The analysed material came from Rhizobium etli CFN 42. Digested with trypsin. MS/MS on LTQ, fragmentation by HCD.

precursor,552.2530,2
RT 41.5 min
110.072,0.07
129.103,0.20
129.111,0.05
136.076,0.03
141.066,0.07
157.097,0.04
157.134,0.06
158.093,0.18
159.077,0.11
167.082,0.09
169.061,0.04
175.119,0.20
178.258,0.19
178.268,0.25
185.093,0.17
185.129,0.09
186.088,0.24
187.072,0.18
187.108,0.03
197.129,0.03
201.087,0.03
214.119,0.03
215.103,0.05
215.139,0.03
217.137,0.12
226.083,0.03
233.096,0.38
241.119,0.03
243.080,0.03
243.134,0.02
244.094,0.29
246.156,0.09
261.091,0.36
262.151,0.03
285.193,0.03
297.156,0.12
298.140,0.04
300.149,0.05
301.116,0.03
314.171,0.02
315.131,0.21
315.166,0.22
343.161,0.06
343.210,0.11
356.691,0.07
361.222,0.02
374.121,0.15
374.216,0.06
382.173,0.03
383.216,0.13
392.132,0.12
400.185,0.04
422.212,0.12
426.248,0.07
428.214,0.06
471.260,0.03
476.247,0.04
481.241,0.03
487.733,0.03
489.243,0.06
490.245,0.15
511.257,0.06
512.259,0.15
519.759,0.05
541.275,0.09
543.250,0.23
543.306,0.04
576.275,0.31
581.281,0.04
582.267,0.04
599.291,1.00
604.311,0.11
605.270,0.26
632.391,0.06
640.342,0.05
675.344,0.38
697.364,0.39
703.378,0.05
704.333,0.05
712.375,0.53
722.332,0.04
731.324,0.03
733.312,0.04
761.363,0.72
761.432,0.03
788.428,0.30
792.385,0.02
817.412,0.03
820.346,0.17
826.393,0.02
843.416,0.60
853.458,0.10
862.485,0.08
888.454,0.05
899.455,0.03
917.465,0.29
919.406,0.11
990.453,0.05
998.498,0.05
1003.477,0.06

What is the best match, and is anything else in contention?
EMMISEHAR
Probability correct: 0.99

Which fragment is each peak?
- y(1), 175.119
- y(2), 246.156
- y(3), 383.216
- y(4), 512.259
- y(5), 599.291
- y(5)++, 300.149
- y(6), 712.375
- y(6)++, 356.691
- y(7), 843.416
- y(7)++, 422.212
- y(8)++, 487.733
- b(2), 261.091
- b(3), 392.132
- y(1)-NH3, 158.093
- y(5)-H2O, 581.281
- y(5)-NH3, 582.267
- y(7)-NH3, 826.393
- b(2)-H2O, 243.080
- b(3)-H2O, 374.121
- a(2), 233.096
- prec-H2O++, 543.250
- Imm-H, 110.072
Another precursor seems to contribute: VDANVQDVSR, charge 2, m/z 551.78; its peaks: b(2) 215.103, y(2) 262.151, y(3) 361.222, b(4) 400.185, y(4) 476.247, y(6) 703.378, y(7) 817.412, y(8) 888.454, y(9) 1003.477